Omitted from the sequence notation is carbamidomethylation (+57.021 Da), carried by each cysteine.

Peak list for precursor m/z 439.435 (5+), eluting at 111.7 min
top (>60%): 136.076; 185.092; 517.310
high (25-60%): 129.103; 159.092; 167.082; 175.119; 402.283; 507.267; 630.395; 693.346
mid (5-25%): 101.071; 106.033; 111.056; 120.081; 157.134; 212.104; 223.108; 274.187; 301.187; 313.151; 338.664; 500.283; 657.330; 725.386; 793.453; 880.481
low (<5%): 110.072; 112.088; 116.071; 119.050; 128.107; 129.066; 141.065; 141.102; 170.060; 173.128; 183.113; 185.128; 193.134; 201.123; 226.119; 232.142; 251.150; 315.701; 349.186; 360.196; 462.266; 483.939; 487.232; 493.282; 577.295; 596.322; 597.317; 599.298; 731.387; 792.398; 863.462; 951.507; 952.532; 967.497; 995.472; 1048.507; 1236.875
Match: [+43.0058]-LTMQNLNDRLASYLDKVR (favoured); [+43.0058]-ITMQNLNDRLASYLDKVR (outside chance)
Neutral mass: 2192.139 Da
Ions assigned (best match):
  101.071 immonium Q
  112.088 immonium R-17
  129.103 a1
  136.076 immonium Y
  157.134 internal LA-28
  175.119 y1
  185.128 internal LA
  193.134 y3-17(2+)
  274.187 y2
  315.701 y5(2+)
  402.283 y3
  483.939 y12(3+)
  487.232 internal MQNL
  500.283 y4-17
  517.310 y4
  630.395 y5
  657.330 b11(2+)
  725.386 y12(2+)
  793.453 y6
  863.462 y7-17
  880.481 y7

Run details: Derived from Homo sapiens. Conditions of this sample: material: peripheral blood mononuclear cells; treatment: inflammatory stimulation; extract: cytoplasmic protein fraction; method: Q Exactive, shotgun LC-MS/MS. Enzyme used for proteolysis: trypsin. Spectra were acquired by HCD fragmentation.